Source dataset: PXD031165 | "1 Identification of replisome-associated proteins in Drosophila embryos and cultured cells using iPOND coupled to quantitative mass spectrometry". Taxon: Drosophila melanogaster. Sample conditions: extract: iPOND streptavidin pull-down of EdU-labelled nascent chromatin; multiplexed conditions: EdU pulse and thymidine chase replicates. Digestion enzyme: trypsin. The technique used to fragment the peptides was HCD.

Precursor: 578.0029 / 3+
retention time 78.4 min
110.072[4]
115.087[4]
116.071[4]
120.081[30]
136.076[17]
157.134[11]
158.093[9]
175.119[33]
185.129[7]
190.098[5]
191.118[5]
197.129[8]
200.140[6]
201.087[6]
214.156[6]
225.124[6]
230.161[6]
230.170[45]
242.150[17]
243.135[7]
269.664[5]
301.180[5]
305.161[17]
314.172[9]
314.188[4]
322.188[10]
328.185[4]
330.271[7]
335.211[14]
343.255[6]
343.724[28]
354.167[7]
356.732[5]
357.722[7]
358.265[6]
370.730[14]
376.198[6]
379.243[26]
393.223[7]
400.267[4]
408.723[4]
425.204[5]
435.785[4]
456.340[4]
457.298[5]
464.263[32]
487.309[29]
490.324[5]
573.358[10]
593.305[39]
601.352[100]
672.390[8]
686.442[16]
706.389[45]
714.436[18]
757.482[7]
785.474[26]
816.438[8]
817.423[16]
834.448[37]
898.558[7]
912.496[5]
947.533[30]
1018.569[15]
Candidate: K[TMT6plex]ENIALQLEAAFR
Est. probability: 85%
Alternative assignments: [TMT6plex]-KENIALQLEAAFR (10%)
The site of the modification is ambiguous.
Mods: a TMT 6/10/11-plex tag on K1
Molecular formula: C75[13C]4H131N20[15N]O22
Calculated mass: 1730.9882 Da
Mass error: -0.8 ppm
Backbone bonds with an ion: 11 of 12
Organism: Drosophila melanogaster
Observed mass: 1730.987 Da
Fragment assignments for the leading candidate:
175.12,y1
322.19,y2
393.22,y3
464.26,y4
593.31,y5
706.39,y6
834.45,y7
947.53,y8
1018.57,y9
487.31,b2
601.35,b3
301.18,b3++
714.44,b4
357.72,b4++
785.47,b5
898.56,b6
158.09,y1-NH3
305.16,y2-NH3
376.20,y3-NH3
816.44,y7-H2O
817.42,y7-NH3
408.72,y7-H2O++
330.27,a1
573.36,a3
686.44,a4
757.48,a5
157.13,IA-CO internal
185.13,IA internal
201.09,EA internal
214.16,LQ-CO internal
225.12,LE-H2O internal
242.15,LQ internal
243.14,LE internal
314.17,LEA internal
120.08,immonium F
230.17,whole tag